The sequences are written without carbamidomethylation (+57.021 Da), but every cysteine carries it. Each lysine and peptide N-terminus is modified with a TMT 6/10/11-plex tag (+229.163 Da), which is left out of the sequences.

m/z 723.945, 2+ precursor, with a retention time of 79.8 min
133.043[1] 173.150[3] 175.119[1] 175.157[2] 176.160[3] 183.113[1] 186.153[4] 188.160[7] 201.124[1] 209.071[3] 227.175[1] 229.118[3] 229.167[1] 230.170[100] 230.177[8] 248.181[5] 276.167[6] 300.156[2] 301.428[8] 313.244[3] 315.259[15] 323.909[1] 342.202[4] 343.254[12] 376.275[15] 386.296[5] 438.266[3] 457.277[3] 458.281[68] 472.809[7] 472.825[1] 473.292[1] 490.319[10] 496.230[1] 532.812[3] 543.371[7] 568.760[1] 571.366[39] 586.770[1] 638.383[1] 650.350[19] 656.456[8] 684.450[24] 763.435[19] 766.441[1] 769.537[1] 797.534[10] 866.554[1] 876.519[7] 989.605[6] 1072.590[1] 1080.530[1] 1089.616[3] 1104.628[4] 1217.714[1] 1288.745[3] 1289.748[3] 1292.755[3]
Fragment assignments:
- 133.043: imm C(cam)
- 201.124: internal DL-CO
- 227.175: internal LI
- 229.118: internal DL
- 230.170: cleaved tag
- 315.259: a1
- 342.202: internal DLI
- 343.254: b1
- 376.275: y1
- 458.281: b2
- 473.292: y2-NH3
- 490.319: y2
- 543.371: a3
- 571.366: b3
- 650.350: y3
- 656.456: a4
- 684.450: b4
- 763.435: y4
- 769.537: a5
- 797.534: b5
- 876.519: y5
- 989.605: y6
- 1104.628: y7
Top candidate: LDLILCNK
Assignment confidence: very strong
Intensity explained: 78% | Backbone bonds with an ion: 7 of 7 | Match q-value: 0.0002

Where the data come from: The sample is from Mus musculus. Experimental condition: run type: fraction series; material: hippocampus; time: 12 months of age; extract: RIPA-insoluble fraction (8 M urea, 2% SDS); tmt mix: wild type and N40K transgenic; fraction: 36. enzyme=trypsin. Which instrument and fragmentation? Q Exactive HF and HCD.